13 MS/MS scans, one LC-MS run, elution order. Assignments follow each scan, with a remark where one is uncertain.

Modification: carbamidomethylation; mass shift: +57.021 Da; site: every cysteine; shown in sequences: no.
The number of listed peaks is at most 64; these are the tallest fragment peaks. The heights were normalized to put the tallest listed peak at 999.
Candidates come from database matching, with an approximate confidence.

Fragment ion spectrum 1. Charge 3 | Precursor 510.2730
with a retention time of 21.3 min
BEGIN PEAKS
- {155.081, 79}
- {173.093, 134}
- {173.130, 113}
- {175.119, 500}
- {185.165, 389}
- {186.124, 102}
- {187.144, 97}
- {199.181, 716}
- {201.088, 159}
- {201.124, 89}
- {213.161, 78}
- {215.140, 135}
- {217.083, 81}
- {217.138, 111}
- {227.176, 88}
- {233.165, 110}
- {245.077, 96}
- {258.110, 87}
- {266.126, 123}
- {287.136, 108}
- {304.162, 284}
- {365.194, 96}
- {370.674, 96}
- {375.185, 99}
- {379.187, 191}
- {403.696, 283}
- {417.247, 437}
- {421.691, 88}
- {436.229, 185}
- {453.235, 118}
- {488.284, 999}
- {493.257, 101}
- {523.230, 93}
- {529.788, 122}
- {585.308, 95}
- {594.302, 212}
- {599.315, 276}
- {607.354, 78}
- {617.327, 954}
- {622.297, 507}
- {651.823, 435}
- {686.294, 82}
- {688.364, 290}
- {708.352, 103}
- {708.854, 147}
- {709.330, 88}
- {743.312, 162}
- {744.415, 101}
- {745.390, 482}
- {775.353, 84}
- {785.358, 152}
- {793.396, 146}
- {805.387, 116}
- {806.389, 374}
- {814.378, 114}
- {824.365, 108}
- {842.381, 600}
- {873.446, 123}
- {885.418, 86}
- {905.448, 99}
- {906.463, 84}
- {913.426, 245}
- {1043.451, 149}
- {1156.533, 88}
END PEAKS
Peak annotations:
199.181 a2
227.176 b2
453.235 b4-H2O
529.788 y9 2+
585.308 y10-H2O 2+
594.302 y10 2+
607.354 y5
651.823 y11 2+
708.352 y12 2+
708.854 y12 2+ isotope
744.415 y6
873.446 y7
905.448 b8-NH3
Candidates:
1. LIDEGKEHFEAIK, 99%

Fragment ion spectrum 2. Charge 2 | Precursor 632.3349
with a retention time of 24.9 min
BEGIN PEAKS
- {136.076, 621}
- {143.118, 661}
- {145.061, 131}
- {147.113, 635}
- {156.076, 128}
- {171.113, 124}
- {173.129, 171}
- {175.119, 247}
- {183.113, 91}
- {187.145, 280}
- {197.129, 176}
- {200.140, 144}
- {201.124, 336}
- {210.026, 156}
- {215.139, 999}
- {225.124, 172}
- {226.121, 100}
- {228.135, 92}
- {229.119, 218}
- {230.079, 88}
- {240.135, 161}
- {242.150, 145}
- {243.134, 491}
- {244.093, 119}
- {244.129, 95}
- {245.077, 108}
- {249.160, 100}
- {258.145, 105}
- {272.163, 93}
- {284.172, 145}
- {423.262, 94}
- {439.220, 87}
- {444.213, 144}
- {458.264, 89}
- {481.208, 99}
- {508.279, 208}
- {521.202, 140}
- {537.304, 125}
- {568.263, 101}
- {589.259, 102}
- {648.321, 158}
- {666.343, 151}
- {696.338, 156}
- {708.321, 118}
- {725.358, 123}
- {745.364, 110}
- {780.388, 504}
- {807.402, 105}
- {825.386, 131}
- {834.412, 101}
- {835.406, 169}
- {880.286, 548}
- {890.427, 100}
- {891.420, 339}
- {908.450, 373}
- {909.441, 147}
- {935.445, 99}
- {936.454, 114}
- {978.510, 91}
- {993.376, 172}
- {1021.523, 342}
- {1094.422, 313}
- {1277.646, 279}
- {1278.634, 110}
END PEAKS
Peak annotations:
136.076 imm. Y
147.113 y1
215.139 a2
225.124 b2-H2O
243.134 b2
423.262 y3
521.202 int(NENY)
537.304 y4
666.343 y5
780.388 y6
890.427 y7-H2O
891.420 y7-NH3
908.450 y7
1021.523 y8
Candidates:
1. ELLQNENYIK, 99%

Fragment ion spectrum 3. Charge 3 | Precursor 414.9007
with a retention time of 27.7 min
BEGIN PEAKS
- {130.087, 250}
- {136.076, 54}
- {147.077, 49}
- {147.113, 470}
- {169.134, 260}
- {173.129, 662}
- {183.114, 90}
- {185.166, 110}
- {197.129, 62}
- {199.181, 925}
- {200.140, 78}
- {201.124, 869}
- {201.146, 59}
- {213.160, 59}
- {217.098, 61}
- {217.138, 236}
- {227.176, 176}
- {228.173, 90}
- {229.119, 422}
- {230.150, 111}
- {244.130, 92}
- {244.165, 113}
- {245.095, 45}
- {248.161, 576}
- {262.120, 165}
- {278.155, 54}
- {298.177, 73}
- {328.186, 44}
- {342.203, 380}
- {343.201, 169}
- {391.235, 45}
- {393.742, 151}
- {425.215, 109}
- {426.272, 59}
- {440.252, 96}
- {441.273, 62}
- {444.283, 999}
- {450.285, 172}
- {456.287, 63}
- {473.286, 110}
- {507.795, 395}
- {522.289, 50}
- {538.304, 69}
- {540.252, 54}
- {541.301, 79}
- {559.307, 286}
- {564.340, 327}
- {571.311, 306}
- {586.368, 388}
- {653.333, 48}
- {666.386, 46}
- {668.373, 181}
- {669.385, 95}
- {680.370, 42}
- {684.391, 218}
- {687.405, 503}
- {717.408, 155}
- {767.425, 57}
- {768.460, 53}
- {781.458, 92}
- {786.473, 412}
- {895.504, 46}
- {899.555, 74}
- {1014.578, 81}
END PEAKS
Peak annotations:
130.087 y1-NH3
147.113 y1
173.129 a2
183.114 b2-H2O
201.124 b2
244.165 y2
391.235 y7 2+
425.215 int(ISSH)
668.373 y6
781.458 y7
895.504 y8
Candidates:
1. TVFNISSHLPK, 98%
Probable second peptide in the scan: LLDIVKDPVTK [z=3] - b2 227.176, y2 248.161, b3 342.203, y4 444.283, y5 559.307, y6 687.405, y7 786.473, y8 899.555, y9 1014.578

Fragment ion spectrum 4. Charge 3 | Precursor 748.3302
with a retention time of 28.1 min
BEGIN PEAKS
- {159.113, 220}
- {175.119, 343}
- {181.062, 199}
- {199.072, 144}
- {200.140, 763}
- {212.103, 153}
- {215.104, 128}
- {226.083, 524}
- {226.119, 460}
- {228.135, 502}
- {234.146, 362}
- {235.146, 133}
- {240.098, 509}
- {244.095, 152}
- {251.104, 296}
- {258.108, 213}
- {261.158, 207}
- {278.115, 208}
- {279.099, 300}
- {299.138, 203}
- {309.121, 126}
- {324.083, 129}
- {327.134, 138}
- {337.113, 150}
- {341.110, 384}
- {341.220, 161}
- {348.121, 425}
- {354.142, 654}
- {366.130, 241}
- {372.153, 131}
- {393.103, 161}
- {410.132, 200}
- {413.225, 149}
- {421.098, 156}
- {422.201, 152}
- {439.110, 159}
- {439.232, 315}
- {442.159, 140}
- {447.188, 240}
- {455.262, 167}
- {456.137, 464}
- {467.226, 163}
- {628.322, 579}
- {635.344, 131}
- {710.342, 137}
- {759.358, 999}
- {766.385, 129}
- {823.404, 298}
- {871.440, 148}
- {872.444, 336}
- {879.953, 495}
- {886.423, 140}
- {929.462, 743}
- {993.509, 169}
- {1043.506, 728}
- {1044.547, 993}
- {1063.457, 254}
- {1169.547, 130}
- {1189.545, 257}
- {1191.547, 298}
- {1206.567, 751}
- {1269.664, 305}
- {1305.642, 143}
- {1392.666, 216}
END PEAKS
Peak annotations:
175.119 y1
226.083 b2-H2O
244.095 b2
341.110 b3-H2O
348.121 int(DYS-H2O)
366.130 int(DYS)
413.225 y3
456.137 b4-H2O
628.322 y5
759.358 y6
872.444 y7
929.462 y8
1043.506 y9
1189.545 y10-NH3
1206.567 y10
1305.642 y11
1392.666 y12
Candidates:
1. ENDDVDYSVYNGIMTNTHR, 99%

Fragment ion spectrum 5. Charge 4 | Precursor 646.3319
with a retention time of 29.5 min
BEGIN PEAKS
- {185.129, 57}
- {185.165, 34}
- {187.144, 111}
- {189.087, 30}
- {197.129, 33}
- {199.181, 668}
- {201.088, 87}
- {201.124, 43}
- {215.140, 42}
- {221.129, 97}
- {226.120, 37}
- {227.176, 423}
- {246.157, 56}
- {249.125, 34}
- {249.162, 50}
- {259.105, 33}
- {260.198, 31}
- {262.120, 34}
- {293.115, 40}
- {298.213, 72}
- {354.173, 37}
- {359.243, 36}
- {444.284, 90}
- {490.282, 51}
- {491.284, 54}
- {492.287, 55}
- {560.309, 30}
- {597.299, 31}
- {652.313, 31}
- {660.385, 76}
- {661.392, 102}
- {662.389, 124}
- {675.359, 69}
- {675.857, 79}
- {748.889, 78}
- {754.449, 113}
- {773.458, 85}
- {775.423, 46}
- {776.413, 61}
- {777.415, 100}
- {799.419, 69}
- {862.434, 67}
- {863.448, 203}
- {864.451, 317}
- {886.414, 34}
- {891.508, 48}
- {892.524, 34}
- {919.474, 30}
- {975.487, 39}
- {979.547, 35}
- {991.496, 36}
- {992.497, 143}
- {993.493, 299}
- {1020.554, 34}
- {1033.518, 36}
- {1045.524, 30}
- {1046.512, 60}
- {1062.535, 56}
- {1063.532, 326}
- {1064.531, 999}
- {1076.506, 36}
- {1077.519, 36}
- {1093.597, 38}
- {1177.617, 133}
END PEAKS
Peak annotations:
259.105 b3
260.198 y2
444.284 y4
560.309 y10 2+
675.359 y12 2+
675.857 y12 2+ isotope
748.889 y13 2+
754.449 y7
799.419 y14 2+
886.414 b8
891.508 y8
993.493 y17 2+
1020.554 y9
Candidates:
1. GNSIKPECVTFTEVEHPNVPSLK, 99%
Probable second peptide in the scan: ILAESDGIMIAR [z=2] - b2 227.176, y2 246.157, b3 298.213, y3 359.243, y4 490.282, y6 660.385, y9 991.496, y10 1062.535

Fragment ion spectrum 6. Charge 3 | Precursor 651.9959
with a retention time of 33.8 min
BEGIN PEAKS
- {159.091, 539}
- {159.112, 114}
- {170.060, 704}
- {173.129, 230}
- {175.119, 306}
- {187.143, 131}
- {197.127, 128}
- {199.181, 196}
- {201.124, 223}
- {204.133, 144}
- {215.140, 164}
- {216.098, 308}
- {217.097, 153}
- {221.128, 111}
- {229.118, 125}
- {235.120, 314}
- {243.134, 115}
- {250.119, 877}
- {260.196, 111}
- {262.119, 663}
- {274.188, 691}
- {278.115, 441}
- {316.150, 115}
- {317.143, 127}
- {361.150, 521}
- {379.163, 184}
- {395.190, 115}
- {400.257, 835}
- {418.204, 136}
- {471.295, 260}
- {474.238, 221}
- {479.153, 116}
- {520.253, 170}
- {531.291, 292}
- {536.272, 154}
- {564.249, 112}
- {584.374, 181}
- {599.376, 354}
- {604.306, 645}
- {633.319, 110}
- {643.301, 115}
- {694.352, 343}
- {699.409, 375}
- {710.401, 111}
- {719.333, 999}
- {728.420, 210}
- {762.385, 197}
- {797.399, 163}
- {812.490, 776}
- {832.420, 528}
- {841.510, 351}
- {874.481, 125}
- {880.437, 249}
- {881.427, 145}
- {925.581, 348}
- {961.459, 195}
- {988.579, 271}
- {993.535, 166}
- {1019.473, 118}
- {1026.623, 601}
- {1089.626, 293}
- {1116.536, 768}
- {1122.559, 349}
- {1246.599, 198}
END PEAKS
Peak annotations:
175.119 y1
262.119 b2
274.188 y2
316.150 int(IDS)
520.253 int(PHIGD)
604.306 y5
719.333 y6
797.399 y14 2+
832.420 y7
880.437 b8
881.427 b16-H2O 2+
961.459 y8
1122.559 b10
1246.599 y11
Candidates:
1. FNVPHIGDIEIDSQDVR, 99%
Probable second peptide in the scan: NYTIIDIAPVGK [z=2] - y2 204.133, b2 278.115, b3 379.163, y4 400.257, y5 471.295, y6 584.374, y7 699.409, y8 812.490, y10 1026.623

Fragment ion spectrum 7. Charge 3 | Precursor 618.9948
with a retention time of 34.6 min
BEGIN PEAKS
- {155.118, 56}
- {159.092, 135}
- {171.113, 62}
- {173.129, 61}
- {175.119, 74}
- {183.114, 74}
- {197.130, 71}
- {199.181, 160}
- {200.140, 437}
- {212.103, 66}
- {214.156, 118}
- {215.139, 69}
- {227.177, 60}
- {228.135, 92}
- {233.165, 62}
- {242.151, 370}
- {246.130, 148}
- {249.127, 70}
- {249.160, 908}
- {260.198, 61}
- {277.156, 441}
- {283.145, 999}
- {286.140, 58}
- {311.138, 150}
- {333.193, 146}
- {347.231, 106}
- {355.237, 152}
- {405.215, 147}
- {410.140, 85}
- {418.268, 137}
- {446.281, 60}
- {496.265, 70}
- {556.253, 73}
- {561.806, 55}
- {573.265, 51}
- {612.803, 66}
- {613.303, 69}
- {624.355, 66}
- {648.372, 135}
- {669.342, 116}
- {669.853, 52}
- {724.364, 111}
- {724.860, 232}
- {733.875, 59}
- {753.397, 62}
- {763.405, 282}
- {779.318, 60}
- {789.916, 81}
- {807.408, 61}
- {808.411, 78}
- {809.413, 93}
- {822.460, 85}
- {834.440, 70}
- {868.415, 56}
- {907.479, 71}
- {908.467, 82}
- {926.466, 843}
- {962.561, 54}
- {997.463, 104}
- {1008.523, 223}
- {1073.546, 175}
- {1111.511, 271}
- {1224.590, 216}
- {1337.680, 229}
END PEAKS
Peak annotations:
159.092 imm. W
249.160 a2
277.156 b2
333.193 y2
355.237 int(IQL)
405.215 int(YIQ)
496.265 y3
556.253 y8 2+
612.803 y9 2+
613.303 y9 2+ isotope
624.355 y4
669.342 y10 2+
724.364 y11-H2O 2+
724.860 y11-NH3 2+
753.397 y5
789.916 y12 2+
868.415 y6
997.463 y7
1111.511 y8
1224.590 y9
1337.680 y10
Candidates:
1. IYIQLLNEDEKYWK, 99%
Probable second peptide in the scan: YFYDMVASLK [z=2] - y2 260.198, b2 311.138, y3 347.231, y4 418.268, y7 763.405, y8 926.466, y9 1073.546

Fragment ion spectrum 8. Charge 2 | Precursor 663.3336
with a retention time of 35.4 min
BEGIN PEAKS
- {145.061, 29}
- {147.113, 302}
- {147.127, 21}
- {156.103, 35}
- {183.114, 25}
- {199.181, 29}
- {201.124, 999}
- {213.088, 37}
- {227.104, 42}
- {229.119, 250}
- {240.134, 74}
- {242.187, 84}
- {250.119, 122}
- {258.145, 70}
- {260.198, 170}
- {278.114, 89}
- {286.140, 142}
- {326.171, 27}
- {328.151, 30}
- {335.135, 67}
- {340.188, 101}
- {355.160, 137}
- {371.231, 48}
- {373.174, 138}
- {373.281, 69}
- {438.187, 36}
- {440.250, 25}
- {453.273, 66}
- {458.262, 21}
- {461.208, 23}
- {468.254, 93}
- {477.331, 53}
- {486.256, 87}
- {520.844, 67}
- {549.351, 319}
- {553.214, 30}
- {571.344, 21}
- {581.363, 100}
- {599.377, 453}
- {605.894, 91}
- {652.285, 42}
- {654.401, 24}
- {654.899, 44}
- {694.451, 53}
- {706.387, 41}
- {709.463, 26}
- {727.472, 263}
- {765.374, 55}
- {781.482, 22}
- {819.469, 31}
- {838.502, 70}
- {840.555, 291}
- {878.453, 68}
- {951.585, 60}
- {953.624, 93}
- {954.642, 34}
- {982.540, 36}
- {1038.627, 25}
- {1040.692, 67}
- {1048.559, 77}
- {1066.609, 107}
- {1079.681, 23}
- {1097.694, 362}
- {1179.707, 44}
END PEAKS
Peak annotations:
147.113 y1
250.119 a2
278.114 b2
335.135 b3
438.187 y3
553.214 y4
652.285 y5
765.374 y6
878.453 y7
1048.559 y9
Candidates:
1. NYGILLVDMCK, 90%
Probable second peptide in the scan: DIGSLLKPEILK [z=2] - b2 229.119, y2 260.198, b3 286.140, b4 373.174, y3 373.281, b5 486.256, y5 599.377, y6 727.472, y7 840.555, y10 1097.694, b11 1179.707

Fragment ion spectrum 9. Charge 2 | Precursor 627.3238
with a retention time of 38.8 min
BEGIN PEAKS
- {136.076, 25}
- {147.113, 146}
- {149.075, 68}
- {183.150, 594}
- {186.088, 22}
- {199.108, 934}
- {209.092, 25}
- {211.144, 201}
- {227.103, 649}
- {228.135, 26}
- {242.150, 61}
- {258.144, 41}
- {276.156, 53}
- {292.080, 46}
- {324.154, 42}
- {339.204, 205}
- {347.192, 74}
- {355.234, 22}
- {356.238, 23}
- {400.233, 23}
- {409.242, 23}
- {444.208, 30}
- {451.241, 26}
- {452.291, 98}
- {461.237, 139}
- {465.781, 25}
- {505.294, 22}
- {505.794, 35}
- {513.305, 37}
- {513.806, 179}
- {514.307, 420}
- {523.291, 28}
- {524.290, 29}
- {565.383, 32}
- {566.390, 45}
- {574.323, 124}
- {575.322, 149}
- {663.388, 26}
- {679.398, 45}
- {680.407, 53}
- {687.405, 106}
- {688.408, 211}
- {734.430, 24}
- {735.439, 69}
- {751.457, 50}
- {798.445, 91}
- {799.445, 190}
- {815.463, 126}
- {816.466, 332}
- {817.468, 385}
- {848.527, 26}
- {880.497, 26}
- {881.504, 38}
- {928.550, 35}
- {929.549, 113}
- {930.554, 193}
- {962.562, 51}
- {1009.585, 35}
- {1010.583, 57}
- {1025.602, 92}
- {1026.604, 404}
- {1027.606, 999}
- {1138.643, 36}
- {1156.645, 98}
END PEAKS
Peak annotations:
147.113 y1
292.080 b2
735.439 y6
848.527 y7
962.562 y8
Candidates:
1. MCNIFNTLLK, 90%

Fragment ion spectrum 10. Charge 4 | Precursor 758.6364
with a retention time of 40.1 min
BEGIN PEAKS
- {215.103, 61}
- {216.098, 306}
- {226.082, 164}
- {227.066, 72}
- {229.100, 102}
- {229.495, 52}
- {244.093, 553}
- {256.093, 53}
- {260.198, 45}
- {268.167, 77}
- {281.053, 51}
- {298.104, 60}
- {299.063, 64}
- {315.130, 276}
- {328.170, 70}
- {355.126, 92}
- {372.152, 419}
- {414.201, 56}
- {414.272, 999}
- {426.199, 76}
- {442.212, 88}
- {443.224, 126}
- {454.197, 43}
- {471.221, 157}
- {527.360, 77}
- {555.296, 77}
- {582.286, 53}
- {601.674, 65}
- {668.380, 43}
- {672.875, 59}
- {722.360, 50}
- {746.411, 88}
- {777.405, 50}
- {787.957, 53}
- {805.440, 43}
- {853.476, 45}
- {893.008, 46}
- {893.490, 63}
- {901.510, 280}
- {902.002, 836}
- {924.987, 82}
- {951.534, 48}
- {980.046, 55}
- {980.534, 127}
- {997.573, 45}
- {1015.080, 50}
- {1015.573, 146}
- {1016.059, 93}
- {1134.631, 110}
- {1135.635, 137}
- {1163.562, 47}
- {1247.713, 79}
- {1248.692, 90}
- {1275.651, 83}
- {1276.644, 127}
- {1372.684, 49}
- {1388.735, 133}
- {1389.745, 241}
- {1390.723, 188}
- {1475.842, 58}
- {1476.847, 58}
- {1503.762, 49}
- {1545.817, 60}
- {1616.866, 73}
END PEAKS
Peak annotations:
215.103 b2
260.198 y2
672.875 y11 2+
746.411 y12 2+
777.405 y6
924.987 y15 2+
Candidates:
1. VDVPSQTDNNLEDIFLNNIIHHENIK, 60%

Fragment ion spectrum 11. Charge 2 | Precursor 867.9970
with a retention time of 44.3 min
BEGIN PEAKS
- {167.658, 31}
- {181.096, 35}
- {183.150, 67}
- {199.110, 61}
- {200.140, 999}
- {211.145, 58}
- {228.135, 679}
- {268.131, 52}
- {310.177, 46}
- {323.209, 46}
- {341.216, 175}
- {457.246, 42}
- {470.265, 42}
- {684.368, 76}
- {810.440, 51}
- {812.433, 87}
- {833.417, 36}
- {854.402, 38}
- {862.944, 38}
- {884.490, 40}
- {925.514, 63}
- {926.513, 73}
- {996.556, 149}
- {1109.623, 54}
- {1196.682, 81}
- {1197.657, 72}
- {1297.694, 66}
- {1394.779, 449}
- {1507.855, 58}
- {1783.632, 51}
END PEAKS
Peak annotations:
181.096 int(PT-H2O)
183.150 int(LP-CO)
199.110 int(PT)
200.140 a2
211.145 int(LP)
228.135 b2
310.177 y2
323.209 b3-H2O
341.216 b3
457.246 y3
470.265 int(PTSLA)
684.368 y5
812.433 y6
925.514 y7
926.513 y7 isotope
996.556 y8
1109.623 y9
1196.682 y10
1394.779 y12
1507.855 y13
Candidates:
1. NILPTSLALQNLFYK, 99%

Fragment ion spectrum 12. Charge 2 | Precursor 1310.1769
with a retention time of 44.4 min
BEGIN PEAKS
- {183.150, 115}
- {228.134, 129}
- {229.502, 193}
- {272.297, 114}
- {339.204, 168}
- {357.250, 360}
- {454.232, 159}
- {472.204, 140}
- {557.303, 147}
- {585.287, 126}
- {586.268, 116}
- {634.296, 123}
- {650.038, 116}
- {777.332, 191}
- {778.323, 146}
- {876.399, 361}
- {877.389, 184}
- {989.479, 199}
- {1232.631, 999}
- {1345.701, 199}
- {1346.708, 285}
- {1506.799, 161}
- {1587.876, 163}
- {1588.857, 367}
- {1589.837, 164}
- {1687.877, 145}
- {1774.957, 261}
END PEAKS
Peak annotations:
339.204 int(PLQ)
357.250 y3
454.232 int(PLQD)
472.204 b4
585.287 b5
1232.631 y10
1345.701 y11
1346.708 y11 isotope
Candidates:
1. IEDNLNFSVEIIPLQDCYVPIK, 90%

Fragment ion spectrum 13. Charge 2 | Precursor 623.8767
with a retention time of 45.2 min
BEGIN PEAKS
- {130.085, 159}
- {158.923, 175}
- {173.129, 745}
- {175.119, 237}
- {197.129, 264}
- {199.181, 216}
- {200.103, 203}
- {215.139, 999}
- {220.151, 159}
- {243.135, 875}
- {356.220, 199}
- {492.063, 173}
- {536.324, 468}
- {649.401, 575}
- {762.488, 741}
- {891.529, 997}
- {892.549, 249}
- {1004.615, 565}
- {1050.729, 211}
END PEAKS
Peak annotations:
175.119 y1
215.139 a2
243.135 b2
356.220 b3
536.324 y4
649.401 y5
762.488 y6
891.529 y7
1004.615 y8
Candidates:
1. EIIELITFLR, 99%

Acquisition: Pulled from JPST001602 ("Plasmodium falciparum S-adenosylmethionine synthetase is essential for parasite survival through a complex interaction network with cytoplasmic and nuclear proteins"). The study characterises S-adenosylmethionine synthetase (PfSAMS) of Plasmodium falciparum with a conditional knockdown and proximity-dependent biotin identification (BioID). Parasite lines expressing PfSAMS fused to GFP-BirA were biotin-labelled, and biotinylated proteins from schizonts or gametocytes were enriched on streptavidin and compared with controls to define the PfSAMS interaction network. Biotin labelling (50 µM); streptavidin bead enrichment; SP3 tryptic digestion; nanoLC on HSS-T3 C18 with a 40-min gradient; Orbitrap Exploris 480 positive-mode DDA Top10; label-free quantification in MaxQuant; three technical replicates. Sample conditions: organism: Plasmodium falciparum; strain: NF54; extract: streptavidin pull-down of biotinylated proteins; method: nanoLC-MS/MS Orbitrap Exploris 480 DDA positive mode. Digestion enzyme: trypsin. Acquired with HCD fragmentation.